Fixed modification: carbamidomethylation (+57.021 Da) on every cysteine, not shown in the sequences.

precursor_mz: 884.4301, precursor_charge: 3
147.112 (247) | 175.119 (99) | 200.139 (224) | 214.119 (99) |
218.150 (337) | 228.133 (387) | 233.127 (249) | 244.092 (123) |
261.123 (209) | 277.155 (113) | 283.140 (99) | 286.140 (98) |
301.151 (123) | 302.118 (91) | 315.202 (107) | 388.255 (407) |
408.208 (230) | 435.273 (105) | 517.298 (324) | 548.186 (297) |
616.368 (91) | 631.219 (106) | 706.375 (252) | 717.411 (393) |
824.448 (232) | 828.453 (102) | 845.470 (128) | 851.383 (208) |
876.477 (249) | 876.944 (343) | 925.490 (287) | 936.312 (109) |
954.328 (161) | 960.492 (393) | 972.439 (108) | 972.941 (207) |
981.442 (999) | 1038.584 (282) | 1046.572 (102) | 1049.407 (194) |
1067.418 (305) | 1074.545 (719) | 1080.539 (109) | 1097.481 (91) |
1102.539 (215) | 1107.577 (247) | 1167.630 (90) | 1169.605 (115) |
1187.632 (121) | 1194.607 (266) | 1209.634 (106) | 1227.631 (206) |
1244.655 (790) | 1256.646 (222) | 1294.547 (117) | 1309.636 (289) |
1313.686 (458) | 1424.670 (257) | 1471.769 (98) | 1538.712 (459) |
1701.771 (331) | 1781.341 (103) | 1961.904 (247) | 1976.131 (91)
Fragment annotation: y1 +K (147.112) | y2 +A (218.150) | y4 +GL (388.255) | y5 +E (517.298) | y6 +V (616.368) | y7 +T (717.411) | y8 +Q (845.470) | y9 +D (960.492) | y10 +N (1074.545) | y11 +L (1187.632) | y12 +G (1244.655) | y14 +NL (1471.769) | b9 (954.328) | b10 +I (1067.418) | b12 +LN (1294.547) | y2-18 (200.139) | y8-17 (828.453) | y11-18 (1169.605) | y12-17 (1227.631) | b9-18 (936.312) | b10-18 (1049.407) | VEG internal (286.140) | PGM(ox) internal (302.118)
Possible sequences:
#1 ASMPGM(ox)M(ox)DTILNLGLNDQTVEGLAK, 0.55
#2 ASM(ox)PGMM(ox)DTILNLGLNDQTVEGLAK, 0.25
#3 ASM(ox)PGM(ox)MDTILNLGLNDQTVEGLAK, 0.15
Measured neutral mass: 2650.268 Da

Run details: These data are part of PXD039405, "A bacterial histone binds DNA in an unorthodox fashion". The sample: organism: Bdellovibrio bacteriovorus; material: cells; extract: whole cell extract; method: Q Exactive, HCD, 120 min gradient. The proteins were cleaved with trypsin. Fragmentation = HCD.